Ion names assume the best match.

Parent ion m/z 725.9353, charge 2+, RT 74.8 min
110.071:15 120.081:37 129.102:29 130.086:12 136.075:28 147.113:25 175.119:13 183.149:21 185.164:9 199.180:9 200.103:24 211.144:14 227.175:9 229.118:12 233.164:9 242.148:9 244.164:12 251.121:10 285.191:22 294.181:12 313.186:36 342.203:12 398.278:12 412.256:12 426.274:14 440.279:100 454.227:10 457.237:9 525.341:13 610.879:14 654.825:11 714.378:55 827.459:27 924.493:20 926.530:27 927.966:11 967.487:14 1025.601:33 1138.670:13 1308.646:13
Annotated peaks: 129.102 is y1-H2O, 130.086 is y1-NH3, 147.113 is y1, 200.103 is b3, 242.148 is int. GAL, 285.191 is a4, 313.186 is b4, 398.278 is a5, 426.274 is b5, 454.227 is int. LPEN, 525.341 is b6, 714.378 is y6, 827.459 is y7, 926.530 is y8, 1025.601 is y9, 1138.670 is y10
ID: AGALIVVLPENINK, firm
Modified residues: none | Molecular formula: C66H115N17O19 | Theoretical neutral mass: 1449.8555 Da | Mass error: +0.4 ppm | Species: Nasonia vitripennis | Observed mass: 1449.856 Da

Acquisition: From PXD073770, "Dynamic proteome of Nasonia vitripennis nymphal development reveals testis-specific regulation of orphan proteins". Sample organism: Nasonia vitripennis. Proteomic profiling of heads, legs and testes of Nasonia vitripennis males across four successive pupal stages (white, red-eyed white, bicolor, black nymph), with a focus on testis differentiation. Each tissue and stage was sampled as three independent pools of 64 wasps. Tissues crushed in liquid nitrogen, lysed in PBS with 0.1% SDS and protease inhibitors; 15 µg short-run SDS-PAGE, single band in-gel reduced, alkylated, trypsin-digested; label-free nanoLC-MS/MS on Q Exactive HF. Digested with trypsin. Spectrometer: Q Exactive HF.